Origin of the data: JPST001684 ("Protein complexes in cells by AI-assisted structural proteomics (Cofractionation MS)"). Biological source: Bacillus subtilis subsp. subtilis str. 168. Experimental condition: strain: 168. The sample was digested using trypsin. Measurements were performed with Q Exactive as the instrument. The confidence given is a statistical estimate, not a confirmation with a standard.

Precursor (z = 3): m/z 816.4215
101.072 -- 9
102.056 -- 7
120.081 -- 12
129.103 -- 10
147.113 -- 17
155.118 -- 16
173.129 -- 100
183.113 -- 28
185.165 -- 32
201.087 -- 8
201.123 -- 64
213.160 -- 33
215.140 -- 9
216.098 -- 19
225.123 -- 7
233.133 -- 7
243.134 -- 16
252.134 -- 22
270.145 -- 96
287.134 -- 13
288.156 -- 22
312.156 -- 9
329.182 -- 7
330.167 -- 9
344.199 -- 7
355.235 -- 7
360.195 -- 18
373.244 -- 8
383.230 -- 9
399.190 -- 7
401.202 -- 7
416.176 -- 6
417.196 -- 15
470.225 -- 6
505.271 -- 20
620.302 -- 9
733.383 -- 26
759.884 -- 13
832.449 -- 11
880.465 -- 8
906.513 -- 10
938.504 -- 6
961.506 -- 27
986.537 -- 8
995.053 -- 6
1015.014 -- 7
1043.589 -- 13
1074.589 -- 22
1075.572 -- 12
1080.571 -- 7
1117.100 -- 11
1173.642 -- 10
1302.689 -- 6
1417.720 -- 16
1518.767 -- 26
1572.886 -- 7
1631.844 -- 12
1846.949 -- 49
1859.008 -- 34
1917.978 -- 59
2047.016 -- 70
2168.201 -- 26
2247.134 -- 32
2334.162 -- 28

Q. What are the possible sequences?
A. ISSIEASQITDEVIEVLDRSDK
Confidence in the match: 99%

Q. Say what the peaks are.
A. a2 173.129 | b3-H2O 270.145 | y18 2047.016 | b2 201.123 | y17 1917.978 | y16 1846.949 | internal VI 213.160 | y20 2247.134 | internal VI-CO 185.165 | y21 2334.162 | b2-H2O 183.113 | y8 961.506 | y13 1518.767 | y6 733.383 | y9 1074.589 | b3 288.156 | y4 505.271 | internal SQ 216.098 | y1 147.113 | internal IE 243.134 | y12 1417.720 | internal SSIE 417.196 | internal ASQ 287.134 | y13^2+ 759.884 | y14 1631.844 | y7 832.449 | y10 1173.642 | y1-H2O 129.103 | internal SIE-H2O 312.156 | b4-H2O 383.230 | internal SIE 330.167 | y5 620.302 | internal IT 215.140 | imm(Q) 101.072 | internal EA 201.087 | y15^2+ 880.465 | y18-H2O^2+ 1015.014 | y19^2+ 1080.571 | internal SQI 329.182 | internal SIEA 401.202 | internal IE-H2O 225.123 | imm(E) 102.056 | internal EASQ 416.176 | y11 1302.689